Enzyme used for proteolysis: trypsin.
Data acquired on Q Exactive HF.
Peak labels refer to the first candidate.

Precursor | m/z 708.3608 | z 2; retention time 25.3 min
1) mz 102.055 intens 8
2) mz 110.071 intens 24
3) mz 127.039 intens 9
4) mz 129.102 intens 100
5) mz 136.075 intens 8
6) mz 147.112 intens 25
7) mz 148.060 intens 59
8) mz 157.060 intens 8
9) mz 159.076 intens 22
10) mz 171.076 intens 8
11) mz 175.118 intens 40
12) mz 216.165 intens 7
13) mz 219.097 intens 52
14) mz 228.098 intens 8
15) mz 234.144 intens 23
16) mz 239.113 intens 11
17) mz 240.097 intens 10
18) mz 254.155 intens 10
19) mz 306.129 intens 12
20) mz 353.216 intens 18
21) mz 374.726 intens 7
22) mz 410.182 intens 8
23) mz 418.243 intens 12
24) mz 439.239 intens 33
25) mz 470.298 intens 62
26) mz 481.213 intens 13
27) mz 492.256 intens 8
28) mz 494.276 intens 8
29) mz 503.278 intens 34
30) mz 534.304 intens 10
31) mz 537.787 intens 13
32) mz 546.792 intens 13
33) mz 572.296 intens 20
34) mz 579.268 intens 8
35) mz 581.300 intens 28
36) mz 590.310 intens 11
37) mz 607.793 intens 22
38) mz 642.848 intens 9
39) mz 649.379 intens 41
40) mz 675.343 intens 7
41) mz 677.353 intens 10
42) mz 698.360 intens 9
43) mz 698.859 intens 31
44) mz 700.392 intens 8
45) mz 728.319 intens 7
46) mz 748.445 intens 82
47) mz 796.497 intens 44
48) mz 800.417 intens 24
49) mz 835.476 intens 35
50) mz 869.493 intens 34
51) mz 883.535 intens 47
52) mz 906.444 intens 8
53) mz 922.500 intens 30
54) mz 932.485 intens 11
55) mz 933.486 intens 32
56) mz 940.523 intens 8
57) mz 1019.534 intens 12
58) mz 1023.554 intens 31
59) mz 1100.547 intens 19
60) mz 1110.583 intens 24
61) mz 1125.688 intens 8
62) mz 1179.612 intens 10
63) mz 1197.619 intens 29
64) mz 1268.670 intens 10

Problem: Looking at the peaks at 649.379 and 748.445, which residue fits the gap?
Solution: Between the peaks lies a gap of 99.066, matching valine (V), for which the residue mass is 99.068.

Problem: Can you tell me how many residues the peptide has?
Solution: Residue count: 14.

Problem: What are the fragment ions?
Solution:
- imm E, 102.055
- y1, 148.060
- y2, 219.097
- y3, 306.129
- b7 2+, 374.726
- b8 2+, 418.243
- b4, 439.239
- b10-H2O 2+, 503.278
- b11-H2O 2+, 546.792
- b12-H2O 2+, 590.310
- b6, 649.379
- b7, 748.445
- b8, 835.476
- b9, 922.500
- b10, 1023.554
- b11, 1110.583
- b12-H2O, 1179.612
- b12, 1197.619
- b13, 1268.670

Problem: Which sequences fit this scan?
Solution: RPGQPIVSSTSSAE
P(correct): 99%
Runners-up: none in contention

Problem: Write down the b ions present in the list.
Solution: b4, b6, b7, b8, b9, b10, b11, b12 and b13.

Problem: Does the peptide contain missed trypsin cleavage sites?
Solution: None present.